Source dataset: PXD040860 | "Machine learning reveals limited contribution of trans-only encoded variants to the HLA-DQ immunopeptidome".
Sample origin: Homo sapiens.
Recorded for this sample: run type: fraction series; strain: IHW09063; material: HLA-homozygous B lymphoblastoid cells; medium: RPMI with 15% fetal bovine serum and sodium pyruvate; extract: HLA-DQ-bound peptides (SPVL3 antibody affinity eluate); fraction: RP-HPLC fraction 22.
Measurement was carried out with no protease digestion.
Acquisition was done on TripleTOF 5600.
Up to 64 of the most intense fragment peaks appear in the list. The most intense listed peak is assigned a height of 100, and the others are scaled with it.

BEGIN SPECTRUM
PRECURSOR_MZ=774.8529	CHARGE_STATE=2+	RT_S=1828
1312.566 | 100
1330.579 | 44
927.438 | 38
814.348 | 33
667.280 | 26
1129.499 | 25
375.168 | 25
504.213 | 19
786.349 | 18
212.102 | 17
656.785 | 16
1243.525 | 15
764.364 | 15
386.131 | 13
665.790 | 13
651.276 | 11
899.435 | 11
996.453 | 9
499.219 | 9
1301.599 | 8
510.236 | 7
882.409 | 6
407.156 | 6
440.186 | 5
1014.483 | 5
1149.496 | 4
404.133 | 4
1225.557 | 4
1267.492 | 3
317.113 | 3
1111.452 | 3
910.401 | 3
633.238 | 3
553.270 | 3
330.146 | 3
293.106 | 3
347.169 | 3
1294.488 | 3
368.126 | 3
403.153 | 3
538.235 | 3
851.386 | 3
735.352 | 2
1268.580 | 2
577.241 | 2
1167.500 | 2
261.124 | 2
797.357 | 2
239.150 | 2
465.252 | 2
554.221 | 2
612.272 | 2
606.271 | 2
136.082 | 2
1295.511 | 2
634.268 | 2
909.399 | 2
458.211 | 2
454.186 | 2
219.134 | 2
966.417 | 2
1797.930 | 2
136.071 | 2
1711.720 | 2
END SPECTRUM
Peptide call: YPNYEFISDNSIS
ID confidence: 0.85
Other candidates: PYNYEFISDNSIS (confidence 0.15)
These differ by one swap of neighbours.
Mods: none | Formula: C70H97N15O25 | Mass error: +8.5 ppm | Intensity explained: 79% | Backbone bonds with an ion: 10 of 12 | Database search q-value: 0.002 | Observed mass: 1547.691 Da | Residues whose order the peaks leave open: Y1-P2, I12-S13
Peak labels for the first candidate:
| m/z | ion |
|---|---|
| 136.071 | a1 |
| 212.102 | int(PN) |
| 219.134 | y2 |
| 261.124 | b2 |
| 317.113 | int(SDN) |
| 347.169 | a3 |
| 375.168 | b3 |
| 407.156 | int(NYE) |
| 440.186 | int(YEF) |
| 504.213 | int(PNYE) |
| 510.236 | a4 |
| 538.235 | b4 |
| 553.270 | int(YEFI) |
| 651.276 | int(PNYEF) |
| 667.280 | b5 |
| 735.352 | y7 |
| 764.364 | int(PNYEFI) |
| 786.349 | a6 |
| 814.348 | b6 |
| 882.409 | y8 |
| 899.435 | a7 |
| 909.399 | b7-H2O |
| 910.401 | b7-NH3 |
| 927.438 | b7 |
| 996.453 | b8-H2O |
| 1014.483 | b8 |
| 1111.452 | b9-H2O |
| 1129.499 | b9 |
| 1225.557 | b10-H2O |
| 1243.525 | b10 |
| 1312.566 | b11-H2O |
| 1330.579 | b11 |